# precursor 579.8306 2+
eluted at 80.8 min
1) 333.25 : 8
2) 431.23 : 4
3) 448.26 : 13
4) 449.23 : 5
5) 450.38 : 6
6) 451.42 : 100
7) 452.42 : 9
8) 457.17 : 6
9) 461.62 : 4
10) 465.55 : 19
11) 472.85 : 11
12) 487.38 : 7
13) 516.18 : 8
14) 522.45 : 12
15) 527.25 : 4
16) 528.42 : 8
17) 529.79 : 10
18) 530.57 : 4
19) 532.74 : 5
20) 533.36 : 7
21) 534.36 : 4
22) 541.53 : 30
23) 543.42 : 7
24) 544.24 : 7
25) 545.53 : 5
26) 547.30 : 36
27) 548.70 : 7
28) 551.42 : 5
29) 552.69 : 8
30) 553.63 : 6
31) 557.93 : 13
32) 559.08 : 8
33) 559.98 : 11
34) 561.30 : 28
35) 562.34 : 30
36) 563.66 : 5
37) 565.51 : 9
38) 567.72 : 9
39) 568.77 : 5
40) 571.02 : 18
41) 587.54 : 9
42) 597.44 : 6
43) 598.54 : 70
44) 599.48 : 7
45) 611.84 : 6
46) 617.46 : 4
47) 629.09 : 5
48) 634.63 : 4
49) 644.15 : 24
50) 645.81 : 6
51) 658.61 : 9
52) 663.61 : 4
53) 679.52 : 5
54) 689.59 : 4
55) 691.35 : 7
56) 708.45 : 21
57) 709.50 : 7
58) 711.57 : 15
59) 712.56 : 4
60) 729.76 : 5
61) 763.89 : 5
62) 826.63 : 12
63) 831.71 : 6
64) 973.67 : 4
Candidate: NAFDLFK[TMTpro]
Reliability: high
Not ruled out: nothing close
Chemical formula: C49[13C]7H84N10[15N]2O14; Monoisotopic mass: 1157.6405 Da; Precursor mass error: +5.3 ppm; Bond coverage: 5 of 6; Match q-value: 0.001; Protein match: M-phase phosphoprotein 8 (MPHOSPH8, Q99549); Protein positions: 446-452; Protein's organism: Homo sapiens
Assignments: b(3)+ at 333.25, b(4)-NH3+ at 431.23, b(4)+ at 448.26, b(4)+ M+1 at 449.23, y(1)+ at 451.42, y(1)+ M+1 at 452.42, y(5)++ at 487.38, a(5)+ at 533.36, b(5)-H2O+ at 543.42, b(5)+ at 561.30, precursor-H2O++ at 571.02, y(2)+ at 598.54, y(2)+ M+1 at 599.48, b(6)-NH3+ at 691.35, b(6)+ at 708.45, b(6)+ M+1 at 709.50, y(3)+ at 711.57, y(3)+ M+1 at 712.56, y(4)+ at 826.63, y(5)+ at 973.67

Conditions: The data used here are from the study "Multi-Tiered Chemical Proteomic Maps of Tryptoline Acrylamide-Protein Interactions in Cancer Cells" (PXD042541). Derived from Homo sapiens. Sample details: strain: Ramos; material: cells. The peptides result from digestion with trypsin. Ion dissociation was performed by CID. Fragments were measured at unit resolution, so match them within 0.5 m/z.